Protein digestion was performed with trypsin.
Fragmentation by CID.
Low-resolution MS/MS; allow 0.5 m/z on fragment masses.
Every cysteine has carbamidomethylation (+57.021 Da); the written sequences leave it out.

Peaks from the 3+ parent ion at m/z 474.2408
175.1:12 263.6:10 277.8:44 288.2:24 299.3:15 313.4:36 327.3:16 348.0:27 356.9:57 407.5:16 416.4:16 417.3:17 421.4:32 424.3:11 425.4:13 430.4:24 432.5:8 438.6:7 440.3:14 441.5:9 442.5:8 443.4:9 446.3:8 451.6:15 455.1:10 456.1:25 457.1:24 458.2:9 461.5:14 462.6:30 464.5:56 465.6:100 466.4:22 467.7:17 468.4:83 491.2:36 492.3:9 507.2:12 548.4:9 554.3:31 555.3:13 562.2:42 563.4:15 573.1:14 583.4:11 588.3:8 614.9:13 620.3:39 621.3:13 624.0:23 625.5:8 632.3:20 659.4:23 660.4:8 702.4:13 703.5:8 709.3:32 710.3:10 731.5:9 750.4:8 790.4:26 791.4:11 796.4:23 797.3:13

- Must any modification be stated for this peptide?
  None.

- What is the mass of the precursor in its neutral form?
  Neutral mass = 3 × (m/z − 1.00728) = 1419.701 Da.

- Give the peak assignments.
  {"y1": 175.1, "b4^2+": 277.8, "b5^2+": 313.4, "b6^2+": 356.9, "b3": 417.3, "b7-H2O^2+": 421.4, "b7^2+": 430.4, "b8^2+": 465.6, "precursor-H2O^3+": 468.4, "y4": 491.2, "y4 13C": 492.3, "b4": 554.3, "b4 13C": 555.3, "y5": 562.2, "y5 13C": 563.4, "b11^2+ or y11-H2O^2+": 624.0, "b5": 625.5, "y6": 709.3, "y6 13C": 710.3, "y7": 796.4, "y7 13C": 797.3}

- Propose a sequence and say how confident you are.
  RLFHASFASNDR
How sure: 0.99

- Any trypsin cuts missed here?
  1 missed: after R1.